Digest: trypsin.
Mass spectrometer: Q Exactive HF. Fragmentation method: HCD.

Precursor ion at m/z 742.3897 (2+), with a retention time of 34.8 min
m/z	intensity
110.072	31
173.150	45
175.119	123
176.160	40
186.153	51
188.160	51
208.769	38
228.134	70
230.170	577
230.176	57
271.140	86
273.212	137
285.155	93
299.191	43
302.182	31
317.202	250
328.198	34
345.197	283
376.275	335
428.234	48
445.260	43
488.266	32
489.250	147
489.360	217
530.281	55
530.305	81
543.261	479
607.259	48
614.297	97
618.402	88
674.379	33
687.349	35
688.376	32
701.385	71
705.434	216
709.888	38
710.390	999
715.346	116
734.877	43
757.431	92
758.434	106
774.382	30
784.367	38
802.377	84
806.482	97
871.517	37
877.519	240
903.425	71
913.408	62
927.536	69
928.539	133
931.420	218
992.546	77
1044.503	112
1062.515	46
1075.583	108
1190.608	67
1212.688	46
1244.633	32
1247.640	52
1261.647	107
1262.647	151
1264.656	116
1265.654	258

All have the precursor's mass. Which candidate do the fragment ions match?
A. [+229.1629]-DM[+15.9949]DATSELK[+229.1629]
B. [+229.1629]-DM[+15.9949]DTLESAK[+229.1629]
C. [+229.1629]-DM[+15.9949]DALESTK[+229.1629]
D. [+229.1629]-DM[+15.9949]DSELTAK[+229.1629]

Selected: A, [+229.1629]-DM[+15.9949]DATSELK[+229.1629]. The matched b and y ions number 9 for A, 5 for B, 6 for C and 5 for D.

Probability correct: 99%
Peak identities: 376.275 = y1 | 489.360 = y2 | 618.402 = y3 | 705.434 = y4 | 806.482 = y5 | 877.519 = y6 | 992.546 = y7 | 345.197 = b1 | 607.259 = b3 | 488.266 = y7-NH3++ | 1075.583 = y8-CH4SO | 428.234 = b2-CH4SO | 543.261 = b3-CH4SO | 614.297 = b4-CH4SO | 715.346 = b5-CH4SO | 802.377 = b6-CH4SO | 931.420 = b7-CH4SO | 1044.503 = b8-CH4SO | 317.202 = a1 | 710.390 = precursor-CH4SO++ | 230.170 = intact tag